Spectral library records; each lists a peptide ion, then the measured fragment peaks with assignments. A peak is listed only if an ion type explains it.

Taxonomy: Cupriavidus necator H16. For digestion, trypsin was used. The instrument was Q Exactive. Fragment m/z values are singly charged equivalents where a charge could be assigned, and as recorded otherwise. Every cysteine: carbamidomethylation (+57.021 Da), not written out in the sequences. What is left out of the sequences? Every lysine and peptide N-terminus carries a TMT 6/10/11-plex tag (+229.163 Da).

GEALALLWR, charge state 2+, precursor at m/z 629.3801
102.056 4 imm. E
112.088 5 imm. R-NH3
158.093 6 y1-NH3
159.093 19 imm. W
175.120 36 y1
230.171 27 whole tag
344.174 8 y2-NH3
361.200 3 y2
388.241 3 a2
416.236 6 b2
459.278 3 a3
487.274 8 b3
600.357 12 b4
671.394 28 b5
784.479 22 b6
842.525 6 y7
897.563 10 b7
1257.755 100 precursor
How sure: firm

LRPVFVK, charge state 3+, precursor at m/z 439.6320
112.088 4 imm. R-NH3
120.082 21 imm. F
230.171 24 whole tag
343.256 7 b1
376.277 40 y1
457.339 4 y2-H2O
475.346 16 y2
482.331 20 b2-NH3
499.358 7 b2
579.384 6 b3-NH3
622.414 15 y3
678.451 9 b4-NH3
814.555 9 a5
818.534 6 y5
825.521 4 b5-NH3
842.548 6 b5
941.618 3 b6
1316.887 100 precursor
How sure: firm

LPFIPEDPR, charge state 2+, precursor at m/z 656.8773
112.088 2 imm. R-NH3
120.082 3 imm. F
157.109 1 y1-H2O
158.094 3 y1-NH3
175.120 23 y1
217.135 3 internal PF-CO
230.172 27 whole tag
245.130 11 internal PF
254.163 3 y2-H2O
255.147 8 y2-NH3
272.174 100 y2
315.261 13 a1
342.132 6 internal PED
343.256 20 b1
358.215 4 internal PFI
440.310 1 b2
455.215 1 internal IPED
559.383 3 a3
587.378 9 b3
672.467 5 a4
699.337 1 internal PFIPED
700.462 8 b4
970.502 3 y8
1041.585 6 b7
How sure: firm